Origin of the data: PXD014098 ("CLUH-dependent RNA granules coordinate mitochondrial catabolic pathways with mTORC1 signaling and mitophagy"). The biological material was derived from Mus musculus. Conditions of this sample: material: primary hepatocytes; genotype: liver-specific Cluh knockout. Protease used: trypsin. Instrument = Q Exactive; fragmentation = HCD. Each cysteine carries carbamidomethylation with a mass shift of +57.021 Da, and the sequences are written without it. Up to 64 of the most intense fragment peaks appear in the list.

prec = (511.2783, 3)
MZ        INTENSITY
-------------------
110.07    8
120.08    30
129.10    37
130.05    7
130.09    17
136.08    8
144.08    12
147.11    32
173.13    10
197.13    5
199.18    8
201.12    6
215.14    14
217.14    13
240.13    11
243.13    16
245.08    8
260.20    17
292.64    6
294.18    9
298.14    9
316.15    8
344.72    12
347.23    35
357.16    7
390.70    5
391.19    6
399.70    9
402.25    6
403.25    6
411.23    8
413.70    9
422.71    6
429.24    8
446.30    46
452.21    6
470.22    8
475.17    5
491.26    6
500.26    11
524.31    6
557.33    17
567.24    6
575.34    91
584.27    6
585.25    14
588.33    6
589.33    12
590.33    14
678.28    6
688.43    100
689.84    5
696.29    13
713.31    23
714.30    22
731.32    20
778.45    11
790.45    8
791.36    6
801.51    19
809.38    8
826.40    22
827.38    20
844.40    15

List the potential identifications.
QKTEDELLEVSLK [99%]

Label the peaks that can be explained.
y1-H2O (129.10) | y1-NH3 (130.09) | y1 (147.11) | int SL-CO (173.13) | int SL (201.12) | y4-NH3²⁺ (215.14) | b2-NH3 (240.13) | int EL (243.13) | int ED (245.08) | y2 (260.20) | b5-H2O²⁺ (292.64) | int EVS-H2O (298.14) | int EVS (316.15) | y6²⁺ (344.72) | y3 (347.23) | b6-H2O²⁺ (357.16) | b7-H2O²⁺ (413.70) | b7²⁺ (422.71) | int LEVS (429.24) | y4 (446.30) | b4-NH3 (470.22) | int TEDE (475.17) | y5-H2O (557.33) | y5 (575.34) | b5-H2O (584.27) | b5-NH3 (585.25) | y6 (688.43) | b6-H2O (713.31) | b6-NH3 (714.30) | b6 (731.32) | y7 (801.51) | b7-H2O (826.40) | b7-NH3 (827.38) | b7 (844.40)

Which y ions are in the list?
y1, y2, y3, y4, y5, y6 and y7.

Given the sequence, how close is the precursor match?
Taking 511.2786 as the calculated m/z, the error equals -0.7 ppm.

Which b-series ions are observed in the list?
b6 and b7.